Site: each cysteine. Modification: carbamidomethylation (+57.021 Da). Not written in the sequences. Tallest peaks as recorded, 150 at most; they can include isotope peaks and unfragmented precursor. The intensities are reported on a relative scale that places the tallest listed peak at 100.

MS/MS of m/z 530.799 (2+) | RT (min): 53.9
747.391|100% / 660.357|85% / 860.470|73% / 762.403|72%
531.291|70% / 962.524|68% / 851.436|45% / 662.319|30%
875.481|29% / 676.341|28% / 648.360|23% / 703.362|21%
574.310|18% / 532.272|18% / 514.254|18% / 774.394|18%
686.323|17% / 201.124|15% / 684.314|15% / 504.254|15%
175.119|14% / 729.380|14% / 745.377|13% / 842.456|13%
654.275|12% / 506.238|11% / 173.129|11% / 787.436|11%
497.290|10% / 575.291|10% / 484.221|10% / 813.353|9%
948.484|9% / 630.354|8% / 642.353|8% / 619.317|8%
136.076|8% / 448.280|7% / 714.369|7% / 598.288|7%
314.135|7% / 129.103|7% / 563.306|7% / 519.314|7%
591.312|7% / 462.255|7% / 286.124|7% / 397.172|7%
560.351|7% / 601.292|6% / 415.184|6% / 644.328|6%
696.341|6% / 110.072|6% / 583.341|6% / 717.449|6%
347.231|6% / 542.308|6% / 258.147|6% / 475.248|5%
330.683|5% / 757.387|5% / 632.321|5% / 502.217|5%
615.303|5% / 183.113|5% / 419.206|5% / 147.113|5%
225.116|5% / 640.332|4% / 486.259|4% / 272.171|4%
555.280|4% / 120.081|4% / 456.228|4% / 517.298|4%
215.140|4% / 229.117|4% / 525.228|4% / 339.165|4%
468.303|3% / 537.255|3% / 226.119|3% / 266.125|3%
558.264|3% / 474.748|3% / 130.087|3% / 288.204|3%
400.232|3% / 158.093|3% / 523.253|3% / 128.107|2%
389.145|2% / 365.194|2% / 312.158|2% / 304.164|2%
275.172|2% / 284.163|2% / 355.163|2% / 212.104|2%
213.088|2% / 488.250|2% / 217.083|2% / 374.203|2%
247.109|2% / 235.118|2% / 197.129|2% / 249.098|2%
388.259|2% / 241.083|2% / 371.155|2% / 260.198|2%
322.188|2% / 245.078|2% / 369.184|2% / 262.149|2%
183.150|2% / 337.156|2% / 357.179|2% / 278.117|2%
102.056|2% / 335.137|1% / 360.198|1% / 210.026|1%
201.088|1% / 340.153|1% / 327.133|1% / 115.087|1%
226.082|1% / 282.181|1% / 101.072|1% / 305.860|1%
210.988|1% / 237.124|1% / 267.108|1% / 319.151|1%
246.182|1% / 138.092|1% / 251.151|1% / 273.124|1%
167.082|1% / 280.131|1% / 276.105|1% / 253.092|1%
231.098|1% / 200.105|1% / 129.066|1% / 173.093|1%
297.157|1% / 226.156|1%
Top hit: VTLSPTDTVK
Assignment confidence: 0.99
PTMs: none | Chemical formula: C46H81N11O17 | Bond coverage: 8 of 9 | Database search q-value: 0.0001 | Measured neutral mass: 1059.583 Da
Matched peaks:
747.391: y7
660.357: y6
860.470: y8
514.254: internal PTDTV
201.124: b2
729.380: y7-H2O
842.456: y8-H2O
173.129: a2
642.353: y6-H2O
714.369: b7
314.135: internal PTD
129.103: y1-H2O
563.306: y5
462.255: y4
415.184: internal PTDT
347.231: y3
330.683: y6^2
183.113: b2-H2O
147.113: y1
130.087: y1-NH3
365.194: y7-H2O^2
374.203: y7^2
246.182: y2
Another precursor seems to contribute: HQAFEAELSANQSR [z=3] - y1 175.119, b2 266.125, y4 504.254, y5 575.291, y6 662.319, b6 684.314, b7 813.353

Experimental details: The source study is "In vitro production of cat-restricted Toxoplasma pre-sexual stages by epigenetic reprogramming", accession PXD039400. Organisms in this study: Homo sapiens and Toxoplasma gondii RH. Sample conditions: strain: RH AP2XII-1 mAID / AP2XI-2 mAID; material: infected human foreskin fibroblast cells; genotype: AP2XII-1 and AP2XI-2 conditional double knockdown (auxin-inducible degron); treatment: indole-3-acetic acid (AP2 depletion); time: 48 h; medium: DMEM with 10% fetal bovine serum. Protease used: trypsin. Instrument used: Q Exactive HF.